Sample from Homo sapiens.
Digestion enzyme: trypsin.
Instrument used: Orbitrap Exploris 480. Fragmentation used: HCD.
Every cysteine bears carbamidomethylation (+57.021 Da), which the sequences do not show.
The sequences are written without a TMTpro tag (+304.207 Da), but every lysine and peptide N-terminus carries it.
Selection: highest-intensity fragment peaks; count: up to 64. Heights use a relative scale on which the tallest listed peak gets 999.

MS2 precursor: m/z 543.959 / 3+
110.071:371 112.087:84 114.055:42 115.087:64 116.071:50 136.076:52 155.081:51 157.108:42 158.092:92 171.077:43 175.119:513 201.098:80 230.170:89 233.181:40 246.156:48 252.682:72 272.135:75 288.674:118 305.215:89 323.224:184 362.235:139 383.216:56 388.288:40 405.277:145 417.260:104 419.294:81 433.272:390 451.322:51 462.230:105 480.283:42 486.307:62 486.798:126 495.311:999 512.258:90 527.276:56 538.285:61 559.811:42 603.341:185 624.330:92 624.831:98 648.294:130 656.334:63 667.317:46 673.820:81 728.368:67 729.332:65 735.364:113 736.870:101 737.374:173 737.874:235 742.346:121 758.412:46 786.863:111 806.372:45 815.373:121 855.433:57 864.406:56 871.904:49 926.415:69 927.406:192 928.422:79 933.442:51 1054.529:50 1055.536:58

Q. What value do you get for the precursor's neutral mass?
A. The expression (m/z − 1.00728) × 3 evaluates to 1628.855 Da.

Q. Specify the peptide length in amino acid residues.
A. Peptide length = 11 residues.

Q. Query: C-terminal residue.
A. Residue: arginine (R).

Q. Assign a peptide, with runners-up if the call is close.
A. {"RDQALTEEHAR": "very strong, 99%"}

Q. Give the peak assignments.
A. 110.071 immonium H, 112.087 immonium R-NH3, 157.108 y1-H2O, 158.092 y1-NH3, 175.119 y1, 246.156 y2, 288.674 b2++, 305.215 whole tag, 383.216 y3, 512.258 y4, 538.285 precursor-NH3+++, 559.811 b7++, 624.330 b8++, 624.831 b8++ M+1, 742.346 y6, 758.412 b4-NH3, 855.433 y7, 1054.529 y9, 1055.536 y9 M+1

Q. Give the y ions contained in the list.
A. y1, y2, y3, y4, y6, y7 and y9.